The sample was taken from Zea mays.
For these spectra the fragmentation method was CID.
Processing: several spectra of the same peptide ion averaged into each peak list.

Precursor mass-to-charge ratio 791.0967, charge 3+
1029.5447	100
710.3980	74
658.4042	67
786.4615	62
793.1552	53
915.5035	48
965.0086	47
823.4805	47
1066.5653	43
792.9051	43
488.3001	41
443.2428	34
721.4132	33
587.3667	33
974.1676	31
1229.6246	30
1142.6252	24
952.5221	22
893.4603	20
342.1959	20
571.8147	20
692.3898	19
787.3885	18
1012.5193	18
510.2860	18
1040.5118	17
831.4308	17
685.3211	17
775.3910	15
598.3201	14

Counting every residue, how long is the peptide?
Number of residues: 22.

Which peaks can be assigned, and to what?
y(4) at 488.3001; y(5) +V at 587.3667; y(6) +A at 658.4042; y(7) +Q at 786.4615; y(8) +E at 915.5035; y(9) +N at 1029.5447; y(10) +I at 1142.6252; y(10)++ at 571.8147; y(15)++ at 831.4308; y(18)++ +PGL at 965.0086; b(3) +IID at 342.1959; b(4) +T at 443.2428; b(7) +PGL at 710.3980; b(8) +I at 823.4805; b(9) +E at 952.5221; b(11) +GG at 1066.5653; b(12) +Y at 1229.6246; y(9)-NH3 at 1012.5193; b(7)-H2O at 692.3898; internal-PGLIE at 510.2860

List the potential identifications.
IIDTPGLIEGGYINEQAVDIIK (0.99)

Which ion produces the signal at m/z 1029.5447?
m/z: 1029.5447 | Ion: y(9) | Description: the last 9 residues (NEQAVDIIK), charge 1+

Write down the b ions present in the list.
b3, b4, b7, b8, b9, b11 and b12.